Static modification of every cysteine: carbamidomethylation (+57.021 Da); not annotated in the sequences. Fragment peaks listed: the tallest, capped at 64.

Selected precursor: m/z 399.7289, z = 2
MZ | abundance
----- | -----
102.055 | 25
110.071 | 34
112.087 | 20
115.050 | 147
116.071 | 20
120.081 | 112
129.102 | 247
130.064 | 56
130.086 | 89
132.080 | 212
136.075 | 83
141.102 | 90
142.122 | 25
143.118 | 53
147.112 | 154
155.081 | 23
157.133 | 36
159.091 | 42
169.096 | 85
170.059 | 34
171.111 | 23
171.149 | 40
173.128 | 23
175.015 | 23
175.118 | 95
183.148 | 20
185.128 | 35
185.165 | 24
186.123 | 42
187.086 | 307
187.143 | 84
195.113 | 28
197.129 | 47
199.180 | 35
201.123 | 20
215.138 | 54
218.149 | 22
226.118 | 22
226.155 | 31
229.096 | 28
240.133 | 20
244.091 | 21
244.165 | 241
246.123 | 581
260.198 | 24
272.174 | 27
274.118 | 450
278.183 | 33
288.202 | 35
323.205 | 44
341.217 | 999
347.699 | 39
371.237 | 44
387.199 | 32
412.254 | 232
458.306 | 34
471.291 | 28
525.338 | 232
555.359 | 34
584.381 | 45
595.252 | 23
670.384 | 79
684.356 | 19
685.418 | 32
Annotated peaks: {"147.112": "y1+", "244.165": "y2+", "341.217": "y3+", "412.254": "y4+", "525.338": "y5+", "274.118": "b2+", "387.199": "b3+", "129.102": "y1-H2O+", "130.086": "y1-NH3+", "226.155": "y2-H2O+", "323.205": "y3-H2O+", "347.699": "y6-NH3++", "246.123": "a2+", "141.102": "internal AP-CO", "157.133": "internal IA-CO", "169.096": "internal AP", "185.128": "internal IA", "195.113": "internal PP", "159.091": "imm. W"}
ID: SWIAPPK
Match probability: 85%
Next best: SWLAPPK (confidence 10%)
These differ only by I and L, which have the same mass.
Elemental formula: C39H59N9O9; Precursor mass error: -0.4 ppm; Bond coverage: 5 of 6; Protein match: Pre-mRNA-processing factor 17 (AXG93_3340s1060, A0A176VSF6); Protein positions: 298-304; Organism: Marchantia polymorpha; Order not shown by the fragments: S1-W2

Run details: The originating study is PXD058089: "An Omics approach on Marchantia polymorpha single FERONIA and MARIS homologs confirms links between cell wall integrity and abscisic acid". organism=Marchantia polymorpha. Conditions of this sample: run type: fraction series; material: thallus with rhizoids; pooled conditions: Tak-1, Tak-2, Mpfer-1, Mpmri-1; extract: strong cation exchange fractionation; fraction: SCX fraction 8. Digestion of the proteins employed trypsin. Instrument: Q Exactive Plus (fragmentation by HCD).